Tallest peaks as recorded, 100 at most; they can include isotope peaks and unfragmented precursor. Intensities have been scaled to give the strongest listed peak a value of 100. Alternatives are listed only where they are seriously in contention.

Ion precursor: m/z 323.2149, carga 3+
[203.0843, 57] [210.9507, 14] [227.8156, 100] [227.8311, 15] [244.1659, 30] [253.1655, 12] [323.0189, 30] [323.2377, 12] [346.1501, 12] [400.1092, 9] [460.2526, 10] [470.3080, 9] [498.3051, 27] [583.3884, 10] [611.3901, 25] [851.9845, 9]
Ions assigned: 244.1659 = y2; 498.3051 = b4; 611.3901 = b5; 253.1655 = b2-NH3; 470.3080 = a4; 583.3884 = a5
Proposed peptide: IRVELIPK [90%]
Molecular formula: C45H82N12O11
Calculated mass: 966.6226 Da
Precursor mass error: +0.3 ppm
Cleavages seen: 3 of 7
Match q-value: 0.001
Stretches of unproven order: I1-E4, P7-K8

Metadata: Digestion: trypsin. What were the spectra measured on? Orbitrap Exploris 240.